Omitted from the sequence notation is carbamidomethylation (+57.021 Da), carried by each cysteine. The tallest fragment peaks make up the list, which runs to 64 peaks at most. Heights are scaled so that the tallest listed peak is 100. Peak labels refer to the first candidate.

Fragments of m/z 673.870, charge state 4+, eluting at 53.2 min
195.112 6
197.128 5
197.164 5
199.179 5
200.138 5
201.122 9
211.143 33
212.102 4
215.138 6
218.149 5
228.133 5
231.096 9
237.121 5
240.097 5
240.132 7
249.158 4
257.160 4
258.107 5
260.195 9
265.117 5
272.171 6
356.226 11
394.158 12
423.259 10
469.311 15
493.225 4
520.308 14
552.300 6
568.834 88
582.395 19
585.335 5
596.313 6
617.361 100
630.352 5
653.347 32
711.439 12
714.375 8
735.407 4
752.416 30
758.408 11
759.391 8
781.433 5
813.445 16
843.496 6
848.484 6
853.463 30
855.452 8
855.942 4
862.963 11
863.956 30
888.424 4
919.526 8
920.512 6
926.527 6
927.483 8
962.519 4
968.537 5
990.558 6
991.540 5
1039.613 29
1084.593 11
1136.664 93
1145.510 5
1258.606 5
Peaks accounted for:
  260.20 y(2) +IK
  423.26 y(3) +Y
  552.30 y(4) +E
  653.35 y(5) +T
  752.42 y(6) +V
  853.46 y(7) +T
  781.43 y(13)++
  862.96 y(14)++ +Y
  927.48 y(15)++ +E
  855.45 y(21)+++
  257.16 b(2) +KQ
  356.23 b(3) +V
  469.31 b(4) +L
  582.40 b(5) +L
  711.44 b(6) +E
  968.54 b(8) +QE
  758.41 b(12)++
  863.96 b(14)++ +PN
  240.13 b(2)-NH3
  394.16 int TEY
  493.23 int VTEY
Match: KQVLLEQEYIRDPNITVTEYIK (99%)
Modifications: none
Monoisotopic mass: 2691.4483 Da
Share of listed intensity explained: 33%
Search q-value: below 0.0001
From protein: Elongation factor Ts, chloroplastic (tsf, Q9TK50)
Location: 157-178
Species: Phaeodactylum tricornutum

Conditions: Biological source: Phaeodactylum tricornutum. Sample conditions: material: cells. The peptides result from digestion with trypsin. MS/MS acquired on Q Exactive Plus.